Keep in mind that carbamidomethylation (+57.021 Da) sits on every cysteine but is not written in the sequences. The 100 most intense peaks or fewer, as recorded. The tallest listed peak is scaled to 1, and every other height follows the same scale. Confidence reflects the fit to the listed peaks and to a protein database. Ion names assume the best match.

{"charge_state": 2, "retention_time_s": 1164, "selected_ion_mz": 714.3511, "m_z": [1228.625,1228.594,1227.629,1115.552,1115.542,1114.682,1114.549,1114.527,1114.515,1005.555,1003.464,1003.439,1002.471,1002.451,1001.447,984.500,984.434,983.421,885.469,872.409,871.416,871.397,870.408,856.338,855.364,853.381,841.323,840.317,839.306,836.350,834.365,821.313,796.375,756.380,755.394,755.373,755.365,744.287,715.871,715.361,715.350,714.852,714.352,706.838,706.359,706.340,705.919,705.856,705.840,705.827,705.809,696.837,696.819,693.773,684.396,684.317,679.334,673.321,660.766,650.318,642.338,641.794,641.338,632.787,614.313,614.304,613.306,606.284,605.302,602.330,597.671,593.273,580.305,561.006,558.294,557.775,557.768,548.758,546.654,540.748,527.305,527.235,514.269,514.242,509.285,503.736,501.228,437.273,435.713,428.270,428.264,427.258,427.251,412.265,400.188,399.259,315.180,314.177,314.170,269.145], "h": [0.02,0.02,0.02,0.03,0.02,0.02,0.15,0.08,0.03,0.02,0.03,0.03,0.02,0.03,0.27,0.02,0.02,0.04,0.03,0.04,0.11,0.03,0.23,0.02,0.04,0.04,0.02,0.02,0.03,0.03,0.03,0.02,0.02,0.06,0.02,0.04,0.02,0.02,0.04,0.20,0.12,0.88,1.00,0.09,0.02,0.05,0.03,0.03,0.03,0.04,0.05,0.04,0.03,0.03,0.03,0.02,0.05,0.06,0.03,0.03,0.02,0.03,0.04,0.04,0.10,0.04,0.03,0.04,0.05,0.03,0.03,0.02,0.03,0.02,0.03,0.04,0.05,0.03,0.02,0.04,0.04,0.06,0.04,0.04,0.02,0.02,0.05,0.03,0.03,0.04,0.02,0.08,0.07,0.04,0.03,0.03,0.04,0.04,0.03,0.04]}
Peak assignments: 412.265: y3 +HKK; 641.338: y5 +DN; 755.373: y6 +N; 870.408: y7 +D; 435.713: y7^2; 1001.447: y8 +M; 501.228: y8^2; 1114.527: y9 +L; 557.768: y9^2; 1227.629: y10 +I; 614.313: y10^2; 314.170: b3 +AEI; 427.258: b4 +L; 558.294: b5 +M; 673.321: b6 +D; 509.285: y4-NH3; 853.381: y7-NH3; 983.421: y8-H2O; 548.758: y9-H2O^2; 605.302: y10-H2O^2; 632.787: b11-NH3^2; 399.259: a4; 705.840: prec-NH3^2; 714.352: prec^2; 428.264: b4+i; 642.338: y5+i; 706.340: prec-NH3^2+i; 714.852: prec^2+i; 715.350: prec^2+2i; 871.416: y7+i; 1002.451: y8+i; 1228.625: y10+i
Candidates, best first: {"AEILMDNDNHKK": 0.99}
Formula: C59H98N18O21S
Monoisotopic mass: 1426.6875 Da
Precursor error: +0.1 ppm
Backbone bonds with an ion: 7 of 11
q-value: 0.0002
Source protein: Tetratricopeptide repeat protein (NEF87_004616, A0ABY6I0I9)
Organism: Candidatus Lokiarchaeum
Residues whose order the peaks leave open: A1-E2, D8-N9, H10-K12

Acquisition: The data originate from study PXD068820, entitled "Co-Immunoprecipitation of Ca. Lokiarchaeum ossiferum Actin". Organism: Candidatus Lokiarchaeum ossiferum. The digest was prepared with trypsin. Instrument | timsTOF HT.